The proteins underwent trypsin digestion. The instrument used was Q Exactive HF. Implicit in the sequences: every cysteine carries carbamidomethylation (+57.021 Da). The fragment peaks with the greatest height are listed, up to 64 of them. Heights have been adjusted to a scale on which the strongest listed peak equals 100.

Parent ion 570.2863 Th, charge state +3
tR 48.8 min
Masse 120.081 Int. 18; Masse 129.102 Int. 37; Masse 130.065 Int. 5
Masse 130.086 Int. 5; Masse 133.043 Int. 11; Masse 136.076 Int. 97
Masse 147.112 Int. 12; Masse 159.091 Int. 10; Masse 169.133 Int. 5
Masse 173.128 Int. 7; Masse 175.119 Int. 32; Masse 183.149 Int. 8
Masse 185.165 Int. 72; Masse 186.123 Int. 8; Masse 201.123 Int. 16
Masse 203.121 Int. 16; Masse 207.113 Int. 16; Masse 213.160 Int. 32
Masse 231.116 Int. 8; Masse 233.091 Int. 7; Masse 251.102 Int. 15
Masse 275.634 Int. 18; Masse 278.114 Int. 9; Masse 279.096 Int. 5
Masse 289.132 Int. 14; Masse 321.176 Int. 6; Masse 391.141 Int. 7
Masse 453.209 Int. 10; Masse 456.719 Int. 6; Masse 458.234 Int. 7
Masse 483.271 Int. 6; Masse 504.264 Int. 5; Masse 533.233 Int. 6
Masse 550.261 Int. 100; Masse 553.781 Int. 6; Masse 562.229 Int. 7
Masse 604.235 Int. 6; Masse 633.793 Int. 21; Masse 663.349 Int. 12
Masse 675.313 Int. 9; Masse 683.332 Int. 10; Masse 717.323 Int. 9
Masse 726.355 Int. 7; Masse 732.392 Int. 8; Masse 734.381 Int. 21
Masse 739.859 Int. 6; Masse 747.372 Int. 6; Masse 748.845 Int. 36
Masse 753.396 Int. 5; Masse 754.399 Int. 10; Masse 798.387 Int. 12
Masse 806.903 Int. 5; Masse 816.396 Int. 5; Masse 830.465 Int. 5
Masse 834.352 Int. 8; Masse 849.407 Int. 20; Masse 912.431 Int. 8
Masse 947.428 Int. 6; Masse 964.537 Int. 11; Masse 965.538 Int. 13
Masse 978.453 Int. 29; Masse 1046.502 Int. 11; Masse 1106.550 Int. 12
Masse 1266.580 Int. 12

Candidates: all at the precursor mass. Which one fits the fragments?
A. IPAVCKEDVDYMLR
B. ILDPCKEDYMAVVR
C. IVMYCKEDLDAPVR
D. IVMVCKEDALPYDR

Option: D; peptide: IVMVCKEDALPYDR. How many b and y ions does each candidate match? 2 for A, 2 for B, 6 for C and 17 for D.

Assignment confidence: confident, 99%
Annotation: imm. C(cam) = 133.043; imm. Y = 136.076; y1 = 175.119; a2 = 185.165; int. VM-CO = 203.121; b2 = 213.160; int. VM = 231.116; int. YD-CO = 251.102; y4 2+ = 275.634; int. YD = 279.096; int. CK = 289.132; y3 = 453.209; y4-NH3 = 533.233; y4 = 550.261; y9 2+ = 553.781; y10 2+ = 633.793; y5 = 663.349; y11 2+ = 683.332; y6 = 734.381; y12 2+ = 748.845; y13 2+ = 798.387; y7 = 849.407; y8 = 978.453; b9 = 1046.502; y9 = 1106.550; y10 = 1266.580